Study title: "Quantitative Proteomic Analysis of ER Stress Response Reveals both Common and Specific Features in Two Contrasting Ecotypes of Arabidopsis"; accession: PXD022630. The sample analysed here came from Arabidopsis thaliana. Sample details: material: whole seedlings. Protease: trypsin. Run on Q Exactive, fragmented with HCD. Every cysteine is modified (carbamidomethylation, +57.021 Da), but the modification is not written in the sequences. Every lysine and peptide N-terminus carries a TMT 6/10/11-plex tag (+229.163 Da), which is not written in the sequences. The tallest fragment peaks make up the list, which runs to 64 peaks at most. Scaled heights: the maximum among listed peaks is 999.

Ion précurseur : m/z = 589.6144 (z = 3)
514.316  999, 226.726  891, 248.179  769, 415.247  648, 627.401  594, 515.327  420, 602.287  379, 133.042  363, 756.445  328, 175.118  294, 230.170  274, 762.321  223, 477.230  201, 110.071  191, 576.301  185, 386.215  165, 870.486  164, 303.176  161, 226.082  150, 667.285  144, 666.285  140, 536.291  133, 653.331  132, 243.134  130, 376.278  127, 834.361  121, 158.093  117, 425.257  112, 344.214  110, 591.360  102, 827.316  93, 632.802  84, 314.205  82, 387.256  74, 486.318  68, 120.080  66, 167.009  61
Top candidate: NAVLENACSEM(ox)GAR - 99%
PTMs: oxidation on M11; Molecular formula: C67[13C]4H120N21[15N]O26S2; Monoisotopic mass: 1765.8290 Da; Matched intensity: 59%; Specificity: one end was not made by the enzyme; Order not shown by the fragments: A7-C8, S9-M11, G12-A13
Explained peaks: y1 +R = 175.118, y3 +GA = 303.176, y6 +SEM(ox) = 666.285, b1 +N = 344.214, b2 +A = 415.247, b3 +V = 514.316, b4 +L = 627.401, b5 +E = 756.445, b6 +N = 870.486, y1-NH3 = 158.093, y4-CH4SO = 386.215, y6-CH4SO = 602.287, y7-CH4SO = 762.321, a2 = 387.256, a3 = 486.318, Imm-C(cam) = 133.042, cleaved tag = 230.170, b3 13C = 515.327